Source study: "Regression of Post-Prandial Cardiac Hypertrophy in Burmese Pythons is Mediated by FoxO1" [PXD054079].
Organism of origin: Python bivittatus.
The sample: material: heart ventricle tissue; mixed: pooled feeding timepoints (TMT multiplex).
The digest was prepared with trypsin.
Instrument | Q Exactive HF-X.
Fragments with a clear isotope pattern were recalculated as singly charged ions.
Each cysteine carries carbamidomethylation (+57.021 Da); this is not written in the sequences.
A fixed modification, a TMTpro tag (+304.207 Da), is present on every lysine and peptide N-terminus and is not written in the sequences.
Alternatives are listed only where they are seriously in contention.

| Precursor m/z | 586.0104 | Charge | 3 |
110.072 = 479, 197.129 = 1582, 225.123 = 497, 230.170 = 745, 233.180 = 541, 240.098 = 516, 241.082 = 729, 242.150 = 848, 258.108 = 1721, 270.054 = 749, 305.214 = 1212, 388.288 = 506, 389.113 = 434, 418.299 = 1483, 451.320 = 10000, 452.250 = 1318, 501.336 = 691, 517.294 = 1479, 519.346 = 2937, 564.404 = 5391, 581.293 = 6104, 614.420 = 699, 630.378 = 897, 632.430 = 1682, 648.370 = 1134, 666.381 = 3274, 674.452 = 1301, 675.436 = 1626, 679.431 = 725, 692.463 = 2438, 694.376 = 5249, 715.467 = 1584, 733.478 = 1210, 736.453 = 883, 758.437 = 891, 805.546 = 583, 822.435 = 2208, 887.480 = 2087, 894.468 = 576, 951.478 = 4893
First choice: M[Oxidation]ELQEIQLK (possible); else M[Oxidation]EIQEIQLK (possible)
Precursor neutral mass: 1755.009 Da
Assignments under the best match:
mz,ion
451.320,y1
564.404,y2
692.463,y3
805.546,y4
452.250,b1
581.293,b2
694.376,b3
822.435,b4
951.478,b5
674.452,y3-H2O
675.436,y3-NH3
517.294,b2-CH4SO
630.378,b3-CH4SO
758.437,b4-CH4SO
887.480,b5-CH4SO
666.381,a3
240.098,QE-H2O internal
242.150,LQ internal
258.108,QE internal
305.214,cleaved tag